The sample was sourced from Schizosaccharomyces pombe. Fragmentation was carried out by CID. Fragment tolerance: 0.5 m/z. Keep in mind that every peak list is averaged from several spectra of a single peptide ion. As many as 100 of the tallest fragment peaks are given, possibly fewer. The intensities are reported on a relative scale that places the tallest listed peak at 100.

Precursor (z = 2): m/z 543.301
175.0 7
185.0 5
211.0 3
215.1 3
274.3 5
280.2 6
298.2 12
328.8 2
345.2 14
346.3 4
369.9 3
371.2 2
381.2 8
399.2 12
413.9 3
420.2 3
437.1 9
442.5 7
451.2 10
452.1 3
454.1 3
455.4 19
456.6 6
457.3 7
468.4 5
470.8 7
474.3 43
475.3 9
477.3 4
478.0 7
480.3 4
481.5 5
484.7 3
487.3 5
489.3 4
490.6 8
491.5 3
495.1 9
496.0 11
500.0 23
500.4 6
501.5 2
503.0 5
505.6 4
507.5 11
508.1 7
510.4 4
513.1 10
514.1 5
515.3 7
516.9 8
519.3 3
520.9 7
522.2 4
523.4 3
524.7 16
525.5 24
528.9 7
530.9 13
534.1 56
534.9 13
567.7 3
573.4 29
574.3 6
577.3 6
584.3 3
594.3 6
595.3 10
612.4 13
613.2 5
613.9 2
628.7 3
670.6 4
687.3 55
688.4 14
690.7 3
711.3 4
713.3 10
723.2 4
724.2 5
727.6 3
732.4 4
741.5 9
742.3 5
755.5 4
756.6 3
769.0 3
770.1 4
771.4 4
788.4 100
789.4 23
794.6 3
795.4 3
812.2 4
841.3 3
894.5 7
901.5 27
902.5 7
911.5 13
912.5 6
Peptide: SPITNVEAVR
P(correct): 0.99
Modified residues: none; Explained intensity: 57%; From protein: Probable 5-methyltetrahydropteroyltriglutamate--homocysteine methyltransferase (met26, Q9UT19); Location: 395-404; Organism: Schizosaccharomyces pombe
Ion assignments: 788.4 (y7); 534.1 (precursor-H2O^2); 687.3 (y6); 474.3 (y4); 573.4 (y5); 901.5 (y8); 500.0 (y9^2); 789.4 (y7+i); 345.2 (y3); 688.4 (y6+i); 612.4 (b6); 911.5 (b9); 298.2 (b3); 399.2 (b4); 451.2 (y8^2); 595.3 (b6-NH3); 475.3 (y4+i); 741.5 (b7); 381.2 (b4-H2O); 902.5 (y8+i); 894.5 (b9-NH3); 594.3 (b6-H2O); 280.2 (b3-H2O); 912.5 (b9+i); 574.3 (y5+i); 185.0 (b2); 771.4 (y7-NH3); 795.4 (b8-NH3); 371.2 (a4)